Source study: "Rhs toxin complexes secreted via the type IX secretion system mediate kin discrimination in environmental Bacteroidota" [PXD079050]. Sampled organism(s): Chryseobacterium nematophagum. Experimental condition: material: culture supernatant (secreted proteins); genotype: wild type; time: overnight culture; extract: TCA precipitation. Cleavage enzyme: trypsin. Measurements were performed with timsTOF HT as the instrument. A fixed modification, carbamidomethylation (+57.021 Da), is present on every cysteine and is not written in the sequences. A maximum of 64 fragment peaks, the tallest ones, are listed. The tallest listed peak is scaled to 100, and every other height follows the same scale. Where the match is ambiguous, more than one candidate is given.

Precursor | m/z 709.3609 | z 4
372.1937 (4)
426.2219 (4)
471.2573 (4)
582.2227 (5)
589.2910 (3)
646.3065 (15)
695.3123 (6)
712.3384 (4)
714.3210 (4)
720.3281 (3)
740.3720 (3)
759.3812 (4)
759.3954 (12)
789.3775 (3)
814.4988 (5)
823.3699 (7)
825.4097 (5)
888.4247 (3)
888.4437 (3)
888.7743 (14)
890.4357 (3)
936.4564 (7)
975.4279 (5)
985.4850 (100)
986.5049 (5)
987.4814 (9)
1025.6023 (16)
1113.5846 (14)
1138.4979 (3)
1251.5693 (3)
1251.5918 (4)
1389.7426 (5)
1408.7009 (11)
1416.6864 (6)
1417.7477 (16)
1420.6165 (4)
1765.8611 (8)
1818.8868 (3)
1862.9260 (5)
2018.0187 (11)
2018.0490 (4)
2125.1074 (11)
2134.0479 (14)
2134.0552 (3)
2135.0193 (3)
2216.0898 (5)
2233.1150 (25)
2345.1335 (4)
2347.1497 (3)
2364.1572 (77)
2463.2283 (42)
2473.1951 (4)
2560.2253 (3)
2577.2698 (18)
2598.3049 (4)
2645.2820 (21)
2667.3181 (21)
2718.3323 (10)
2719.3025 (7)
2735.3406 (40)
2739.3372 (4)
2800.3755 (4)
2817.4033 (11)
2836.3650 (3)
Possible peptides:
1. VASNVMVDRPDGGFYLKPEIGYHNR [high]
Chemical formula: C126H192N36O37S | Bond coverage: 17 of 24
Matched peaks:
b4	372.1937
y3	426.2219
b5	471.2573
y4	589.2910
y5	646.3065
y6	759.3954
y7	888.4247
y23^3	888.7743
y8	985.4850
y9	1113.5846
y11	1389.7426
y15	1765.8611
y16	1862.9260
y18	2134.0479
y19-17	2216.0898
y19	2233.1150
y20-17	2347.1497
y20	2364.1572
y21	2463.2283
y22-17	2560.2253
y22	2577.2698
y24-17	2718.3323
y24	2735.3406